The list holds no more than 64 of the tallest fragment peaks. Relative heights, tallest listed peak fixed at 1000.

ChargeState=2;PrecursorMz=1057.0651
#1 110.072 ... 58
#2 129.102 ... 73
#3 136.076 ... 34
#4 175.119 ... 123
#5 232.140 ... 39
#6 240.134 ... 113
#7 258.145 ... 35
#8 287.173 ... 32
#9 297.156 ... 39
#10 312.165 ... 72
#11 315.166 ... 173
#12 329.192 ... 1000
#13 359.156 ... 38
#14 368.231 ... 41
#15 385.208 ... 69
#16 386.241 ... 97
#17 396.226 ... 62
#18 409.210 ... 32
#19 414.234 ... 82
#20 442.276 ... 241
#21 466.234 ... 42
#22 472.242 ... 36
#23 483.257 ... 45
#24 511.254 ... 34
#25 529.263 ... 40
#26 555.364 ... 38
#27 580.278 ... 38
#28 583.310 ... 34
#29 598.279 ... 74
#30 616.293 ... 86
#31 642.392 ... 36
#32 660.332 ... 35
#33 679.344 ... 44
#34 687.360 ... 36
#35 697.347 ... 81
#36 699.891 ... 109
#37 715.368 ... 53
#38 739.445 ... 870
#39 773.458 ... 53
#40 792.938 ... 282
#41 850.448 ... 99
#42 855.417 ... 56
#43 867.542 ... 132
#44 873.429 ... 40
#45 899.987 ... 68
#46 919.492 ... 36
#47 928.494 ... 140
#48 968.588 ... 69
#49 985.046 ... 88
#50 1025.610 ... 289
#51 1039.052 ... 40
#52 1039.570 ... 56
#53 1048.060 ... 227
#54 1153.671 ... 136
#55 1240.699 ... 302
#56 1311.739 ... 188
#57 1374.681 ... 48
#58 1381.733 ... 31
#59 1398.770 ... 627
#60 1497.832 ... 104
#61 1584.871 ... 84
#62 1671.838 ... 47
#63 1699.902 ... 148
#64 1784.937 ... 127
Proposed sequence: GSLGVDSVSASQGTKPSLLPGR
Estimated confidence: 99%
Runners-up: -
Mass error: -0.9 ppm | Explained intensity: 90% | Bond coverage: 20 of 21 | From protein: EF-hand domain-containing family member B (EFHB, Q8N7U6) | Protein positions: 87-108 | Organism: Homo sapiens | Residues whose order the peaks leave open: G1-S2
Labelled peaks:
ion	m/z
y1	175.119
y2	232.140
b3-H2O	240.134
b3	258.145
a4	287.173
b4-H2O	297.156
y3-NH3	312.165
b4	315.166
y3	329.192
internal GVDS	359.156
internal LGVD	385.208
a5	386.241
b5-H2O	396.226
b5	414.234
y4	442.276
b6-H2O	511.254
b6	529.263
y5	555.364
b7-H2O	598.279
b7	616.293
y6	642.392
b8-H2O	697.347
y14(2+)	699.891
b8	715.368
y7	739.445
y16(2+)	792.938
y17(2+)	850.448
b10-H2O	855.417
y8	867.542
b10	873.429
y18(2+)	899.987
y19-H2O(2+)	919.492
y19(2+)	928.494
y9	968.588
y20(2+)	985.046
y10	1025.610
precursor-H2O(2+)	1048.060
y11	1153.671
y12	1240.699
y13	1311.739
b15	1374.681
y14-NH3	1381.733
y14	1398.770
y15	1497.832
y16	1584.871
y17	1699.902
b19	1784.937

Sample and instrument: The analysed material came from Homo sapiens. Conditions of this sample: material: ejaculated spermatozoa. Digestion was done with trypsin. These are HCD spectra.